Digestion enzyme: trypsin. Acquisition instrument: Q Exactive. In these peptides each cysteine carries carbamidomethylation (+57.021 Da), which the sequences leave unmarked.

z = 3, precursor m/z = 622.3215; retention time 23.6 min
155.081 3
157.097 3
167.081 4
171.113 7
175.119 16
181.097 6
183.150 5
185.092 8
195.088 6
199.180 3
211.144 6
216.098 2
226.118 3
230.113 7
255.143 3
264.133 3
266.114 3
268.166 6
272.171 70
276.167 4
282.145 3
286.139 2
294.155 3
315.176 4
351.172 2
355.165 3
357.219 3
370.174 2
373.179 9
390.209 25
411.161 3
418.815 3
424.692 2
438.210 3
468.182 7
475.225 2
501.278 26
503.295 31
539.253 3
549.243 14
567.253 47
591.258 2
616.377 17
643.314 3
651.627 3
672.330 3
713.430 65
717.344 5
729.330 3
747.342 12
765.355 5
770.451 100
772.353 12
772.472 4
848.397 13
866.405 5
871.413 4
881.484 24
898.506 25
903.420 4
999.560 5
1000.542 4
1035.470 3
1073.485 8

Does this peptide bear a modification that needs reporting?
No, there is none to report.

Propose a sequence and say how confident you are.
  VGHGSEPTTTQGPLINTR, 99%

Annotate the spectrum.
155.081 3 int GP
157.097 3 b2
167.081 4 n/a
171.113 7 n/a
175.119 16 y1
181.097 6 n/a
183.150 5 int PL-CO
185.092 8 n/a
195.088 6 int GH
199.180 3 n/a
211.144 6 int PL
216.098 2 int NT
226.118 3 n/a
230.113 7 int TQ
255.143 3 n/a
264.133 3 n/a
266.114 3 n/a
268.166 6 int GPL
272.171 70 n/a
276.167 4 y2
282.145 3 n/a
286.139 2 n/a
294.155 3 b3
315.176 4 n/a
351.172 2 n/a
355.165 3 n/a
357.219 3 y6 2+
370.174 2 n/a
373.179 9 y3-NH3
390.209 25 y3
411.161 3 int HGSE
418.815 3 n/a
424.692 2 n/a
438.210 3 b5
468.182 7 n/a
475.225 2 b10-H2O 2+
501.278 26 n/a
503.295 31 y4
539.253 3 b11-H2O 2+
549.243 14 b6-H2O
567.253 47 b6
591.258 2 n/a
616.377 17 y5
643.314 3 n/a
651.627 3 n/a
672.330 3 n/a
713.430 65 y6
717.344 5 n/a
729.330 3 n/a
747.342 12 b8-H2O
765.355 5 b8
770.451 100 y7
772.353 12 n/a
772.472 4 n/a
848.397 13 b9-H2O
866.405 5 b9
871.413 4 n/a
881.484 24 y8-NH3
898.506 25 y8
903.420 4 n/a
999.560 5 y9
1000.542 4 n/a
1035.470 3 n/a
1073.485 8 n/a